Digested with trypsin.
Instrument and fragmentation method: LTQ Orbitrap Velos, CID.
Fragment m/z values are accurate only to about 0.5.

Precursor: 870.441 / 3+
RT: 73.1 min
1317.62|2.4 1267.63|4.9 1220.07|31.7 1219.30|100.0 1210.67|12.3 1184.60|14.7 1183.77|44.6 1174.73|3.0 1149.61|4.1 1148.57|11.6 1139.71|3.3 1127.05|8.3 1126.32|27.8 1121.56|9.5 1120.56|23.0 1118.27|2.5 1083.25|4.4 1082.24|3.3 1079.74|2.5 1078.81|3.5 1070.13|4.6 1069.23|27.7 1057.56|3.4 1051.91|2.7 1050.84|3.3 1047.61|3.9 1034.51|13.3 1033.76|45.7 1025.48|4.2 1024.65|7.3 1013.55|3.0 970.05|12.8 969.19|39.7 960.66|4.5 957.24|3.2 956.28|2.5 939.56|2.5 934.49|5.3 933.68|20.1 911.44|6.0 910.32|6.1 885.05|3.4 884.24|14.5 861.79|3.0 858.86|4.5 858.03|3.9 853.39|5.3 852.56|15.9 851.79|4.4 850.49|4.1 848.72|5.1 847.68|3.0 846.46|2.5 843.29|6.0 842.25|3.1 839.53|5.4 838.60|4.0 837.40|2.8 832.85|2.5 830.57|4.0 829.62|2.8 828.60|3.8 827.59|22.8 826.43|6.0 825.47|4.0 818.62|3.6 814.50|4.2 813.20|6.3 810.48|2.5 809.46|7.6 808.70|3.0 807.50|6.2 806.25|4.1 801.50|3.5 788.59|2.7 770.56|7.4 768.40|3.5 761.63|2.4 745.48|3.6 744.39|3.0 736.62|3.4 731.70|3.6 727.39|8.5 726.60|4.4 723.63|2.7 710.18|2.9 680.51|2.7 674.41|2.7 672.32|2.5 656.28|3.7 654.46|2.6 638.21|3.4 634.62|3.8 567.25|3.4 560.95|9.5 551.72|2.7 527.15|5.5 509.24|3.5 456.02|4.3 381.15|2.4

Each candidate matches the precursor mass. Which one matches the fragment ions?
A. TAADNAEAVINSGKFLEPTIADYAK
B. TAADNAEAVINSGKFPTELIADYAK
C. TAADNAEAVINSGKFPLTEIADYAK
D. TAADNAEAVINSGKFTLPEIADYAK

C. For the b and y ions, the match counts are 26 for A, 25 for B, 29 for C and 27 for D.

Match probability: 0.99
Fragment assignments: 381.15 y3; 567.25 y5; 680.51 y6; 809.46 y7; 1120.56 y10; 560.95 y10^2; 1267.63 y11; 827.59 y15^2; 884.24 y16^2; 933.68 y17^2; 969.19 y18^2; 1033.76 y19^2; 1069.23 y20^2; 1126.32 y21^2; 1183.77 y22^2; 1219.30 y23^2; 744.39 b8; 843.29 b9; 810.48 y7 13C; 1121.56 y10 13C